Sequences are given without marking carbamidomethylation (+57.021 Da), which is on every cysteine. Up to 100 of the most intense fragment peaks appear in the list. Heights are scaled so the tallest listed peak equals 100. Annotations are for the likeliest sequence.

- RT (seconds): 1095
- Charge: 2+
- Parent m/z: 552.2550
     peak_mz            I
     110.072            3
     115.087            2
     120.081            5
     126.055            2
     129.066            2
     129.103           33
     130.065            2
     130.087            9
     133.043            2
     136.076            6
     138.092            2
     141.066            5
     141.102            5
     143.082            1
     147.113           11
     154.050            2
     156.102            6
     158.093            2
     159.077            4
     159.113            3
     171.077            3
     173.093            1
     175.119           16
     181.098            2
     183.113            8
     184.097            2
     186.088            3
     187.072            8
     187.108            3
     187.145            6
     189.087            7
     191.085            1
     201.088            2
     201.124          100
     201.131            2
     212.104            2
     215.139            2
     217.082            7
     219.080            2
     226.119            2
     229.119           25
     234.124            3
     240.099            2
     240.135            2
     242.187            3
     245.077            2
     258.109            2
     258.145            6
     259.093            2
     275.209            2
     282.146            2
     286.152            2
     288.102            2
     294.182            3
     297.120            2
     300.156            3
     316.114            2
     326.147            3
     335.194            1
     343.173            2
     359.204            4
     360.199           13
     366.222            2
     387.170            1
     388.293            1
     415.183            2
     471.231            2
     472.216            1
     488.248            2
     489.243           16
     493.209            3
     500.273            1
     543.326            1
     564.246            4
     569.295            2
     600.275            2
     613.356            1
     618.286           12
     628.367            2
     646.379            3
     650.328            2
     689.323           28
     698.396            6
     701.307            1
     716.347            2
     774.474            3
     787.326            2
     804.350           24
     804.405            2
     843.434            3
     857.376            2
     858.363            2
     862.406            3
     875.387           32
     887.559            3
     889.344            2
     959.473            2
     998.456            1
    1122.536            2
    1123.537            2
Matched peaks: a2 = 201.124, y8 = 875.387, y6 = 689.323, b2 = 229.119, y7 = 804.350, y4 = 489.243, y1 = 175.119, y3 = 360.199, y5 = 618.286, int AD = 187.072, int AD-CO = 159.077, b3 = 300.156, int GQ = 186.088, y2-NH3 = 286.152, y7-NH3 = 787.326, y5-H2O = 600.275, b4 = 415.183, y3-NH3 = 343.173, y1-NH3 = 158.093, y8-H2O = 857.376, int EE = 259.093, b3-H2O = 282.146, y8-NH3 = 858.363, int DAE = 316.114, y4-H2O = 471.231, int AE = 201.088, int ADA = 258.109, int AE-CO = 173.093, y4-NH3 = 472.216
Leading candidate: DLADAEEGQR, probability 0.99
PTMs: none
Formula: C43H70N14O20
Mass error: +5.8 ppm
Cleavages seen: 7 of 9
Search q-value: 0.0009
Neutral mass: 1102.495 Da
Order taken from the database: D1-L2, G8-Q9

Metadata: Material from Mus musculus was analysed. Recorded for this sample: strain: C57BL/6J; material: isolated lung alveolar type 2 cells; genotype: wild type (WT/CreERT). Digestion protease: trypsin. Instrument and fragmentation method: Q Exactive HF, HCD.